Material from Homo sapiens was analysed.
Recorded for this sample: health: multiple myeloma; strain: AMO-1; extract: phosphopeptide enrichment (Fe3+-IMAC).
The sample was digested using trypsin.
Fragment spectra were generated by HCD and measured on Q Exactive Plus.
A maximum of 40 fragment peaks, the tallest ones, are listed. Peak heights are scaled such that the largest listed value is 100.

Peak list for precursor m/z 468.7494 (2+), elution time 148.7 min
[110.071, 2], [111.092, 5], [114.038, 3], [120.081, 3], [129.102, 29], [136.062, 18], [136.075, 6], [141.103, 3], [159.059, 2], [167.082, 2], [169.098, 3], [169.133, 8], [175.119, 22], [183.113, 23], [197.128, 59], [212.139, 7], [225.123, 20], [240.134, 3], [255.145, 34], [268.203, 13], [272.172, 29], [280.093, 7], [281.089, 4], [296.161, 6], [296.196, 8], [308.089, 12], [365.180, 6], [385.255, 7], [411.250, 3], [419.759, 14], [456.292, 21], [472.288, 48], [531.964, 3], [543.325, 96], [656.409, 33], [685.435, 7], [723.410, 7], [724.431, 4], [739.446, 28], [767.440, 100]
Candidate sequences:
1) VT(+79.97)IASLPR (99%)
Mods: phosphorylation on T2
Intensity explained: 49%
From protein: Inositol 1,4,5-triphosphate receptor associated 2 (IRAG2, Q12912)
Protein's organism: Homo sapiens
Neutral mass: 935.484 Da
Residues the ladder does not order: V1-T2
Fragment annotation: 175.119 is y1, 183.113 is b2-H3PO4, 255.145 is y2-NH3, 272.172 is y2, 281.089 is b2, 296.196 is b3-H3PO4, 385.255 is y3, 419.759 is p-H3PO4^2, 472.288 is y4, 543.325 is y5, 656.409 is y6, 739.446 is y7-H3PO4